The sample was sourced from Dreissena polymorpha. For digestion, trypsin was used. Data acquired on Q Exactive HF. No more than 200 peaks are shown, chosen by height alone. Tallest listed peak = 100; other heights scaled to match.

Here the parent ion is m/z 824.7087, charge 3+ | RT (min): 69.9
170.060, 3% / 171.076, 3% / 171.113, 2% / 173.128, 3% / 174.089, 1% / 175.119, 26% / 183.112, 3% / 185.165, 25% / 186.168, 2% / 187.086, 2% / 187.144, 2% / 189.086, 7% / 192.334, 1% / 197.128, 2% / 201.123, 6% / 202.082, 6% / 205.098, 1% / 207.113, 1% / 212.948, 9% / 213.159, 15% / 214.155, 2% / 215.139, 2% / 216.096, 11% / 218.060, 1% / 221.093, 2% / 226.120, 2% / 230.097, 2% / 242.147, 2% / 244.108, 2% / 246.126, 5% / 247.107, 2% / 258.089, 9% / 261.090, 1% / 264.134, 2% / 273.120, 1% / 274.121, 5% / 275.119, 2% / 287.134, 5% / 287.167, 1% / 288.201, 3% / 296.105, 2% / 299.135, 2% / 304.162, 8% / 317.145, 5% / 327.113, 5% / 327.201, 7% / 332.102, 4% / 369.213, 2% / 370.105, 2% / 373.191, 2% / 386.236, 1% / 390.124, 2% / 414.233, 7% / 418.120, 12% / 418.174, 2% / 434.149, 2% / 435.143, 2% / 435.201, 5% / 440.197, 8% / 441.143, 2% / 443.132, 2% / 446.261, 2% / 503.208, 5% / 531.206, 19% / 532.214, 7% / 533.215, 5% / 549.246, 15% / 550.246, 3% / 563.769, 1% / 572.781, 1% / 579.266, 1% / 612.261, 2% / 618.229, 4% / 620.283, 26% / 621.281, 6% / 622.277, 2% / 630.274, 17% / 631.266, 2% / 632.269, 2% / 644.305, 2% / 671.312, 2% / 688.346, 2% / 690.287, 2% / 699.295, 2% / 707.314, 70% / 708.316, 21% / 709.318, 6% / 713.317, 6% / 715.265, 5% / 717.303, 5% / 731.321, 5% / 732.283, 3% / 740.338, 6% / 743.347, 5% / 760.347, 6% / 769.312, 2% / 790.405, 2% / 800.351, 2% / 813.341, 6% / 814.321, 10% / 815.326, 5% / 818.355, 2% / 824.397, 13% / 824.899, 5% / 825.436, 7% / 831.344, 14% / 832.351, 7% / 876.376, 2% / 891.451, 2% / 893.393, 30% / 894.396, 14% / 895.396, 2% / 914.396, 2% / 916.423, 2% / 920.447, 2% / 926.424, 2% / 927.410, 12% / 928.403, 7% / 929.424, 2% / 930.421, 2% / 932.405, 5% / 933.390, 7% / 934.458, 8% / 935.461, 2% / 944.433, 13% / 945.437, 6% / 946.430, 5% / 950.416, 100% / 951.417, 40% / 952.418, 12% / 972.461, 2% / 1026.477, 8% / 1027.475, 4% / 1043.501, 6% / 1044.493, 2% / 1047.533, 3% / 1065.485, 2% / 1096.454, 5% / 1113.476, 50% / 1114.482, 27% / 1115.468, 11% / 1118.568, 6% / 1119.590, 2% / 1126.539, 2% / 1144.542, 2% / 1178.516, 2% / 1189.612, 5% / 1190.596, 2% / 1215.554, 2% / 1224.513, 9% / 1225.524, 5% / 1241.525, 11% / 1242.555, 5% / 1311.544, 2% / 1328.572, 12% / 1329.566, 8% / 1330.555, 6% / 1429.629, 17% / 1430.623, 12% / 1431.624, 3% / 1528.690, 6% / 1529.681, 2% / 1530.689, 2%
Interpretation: LVNSPC[Carbamidomethyl]C[Carbamidomethyl]IVTSQYGWSANMER (0.99)
Mods: carbamidomethylation on C6 and carbamidomethylation on C7
Molecular formula: C104H162N30O34S3
Bonds covered: 18 of 20
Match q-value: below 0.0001
Source protein: Histidine kinase/HSP90-like ATPase domain-containing protein (DPMN_094843, A0A9D4L5F0)
Position in protein: 582-602
Observed mass: 2471.104 Da
Assignments: 175.119 y1; 304.162 y2; 435.201 y3; 549.246 y4; 620.283 y5; 707.314 y6; 893.393 y7; 950.416 y8; 1113.476 y9; 1241.525 y10; 1328.572 y11; 1429.629 y12; 1528.690 y13; 213.159 b2; 327.201 b3; 414.233 b4; 671.312 b6; 831.344 b7; 944.433 b8; 1043.501 b9; 1144.542 b10; 287.134 y2-NH3; 418.174 y3-NH3; 690.287 y6-NH3; 876.376 y7-NH3; 932.405 y8-H2O; 933.390 y8-NH3; 1096.454 y9-NH3; 1224.513 y10-NH3; 612.261 y10-H2O++; 1311.544 y11-NH3; 813.341 b7-H2O; 814.321 b7-NH3; 926.424 b8-H2O; 927.410 b8-NH3; 1026.477 b9-NH3; 1126.539 b10-H2O; 185.165 a2; 171.076 int. TS-H2O; 173.128 int. VT-CO; 174.089 int. NS-CO; 183.112 int. VT-H2O; 189.086 int. TS; 201.123 int. VT; 202.082 int. NS; 216.096 int. SQ; 221.093 int. YG; 230.097 int. PC[Carbamidomethyl]-CO; 244.108 int. GW; 246.126 int. C[Carbamidomethyl]I-CO; 258.089 int. PC[Carbamidomethyl]; 261.090 int. ME; 273.120 int. SAN; 274.121 int. C[Carbamidomethyl]I; 299.135 int. NSP; 317.145 int. TSQ; 373.191 int. C[Carbamidomethyl]IV; 418.120 int. PC[Carbamidomethyl]C[Carbamidomethyl]; 434.149 int. C[Carbamidomethyl]C[Carbamidomethyl]I; 531.206 int. PC[Carbamidomethyl]C[Carbamidomethyl]I; 630.274 int. PC[Carbamidomethyl]C[Carbamidomethyl]IV; 731.321 int. PC[Carbamidomethyl]C[Carbamidomethyl]IVT; 186.168 a2 13C; 532.214 int. PC[Carbamidomethyl]C[Carbamidomethyl]I 13C; 533.215 int. PC[Carbamidomethyl]C[Carbamidomethyl]I 13C2; 550.246 y4 13C; 621.281 y5 13C; 708.316 y6 13C; 709.318 y6 13C2; 815.326 b7-NH3 13C; 832.351 b7 13C; 894.396 y7 13C; 895.396 y7 13C2; 945.437 b8 13C; 951.417 y8 13C; 952.418 y8 13C2; 1027.475 b9-NH3 13C; 1114.482 y9 13C; 1225.524 y10-NH3 13C; 1329.566 y11 13C; 1430.623 y12 13C; 1431.624 y12 13C2; 1529.681 y13 13C; 1530.689 y13 13C2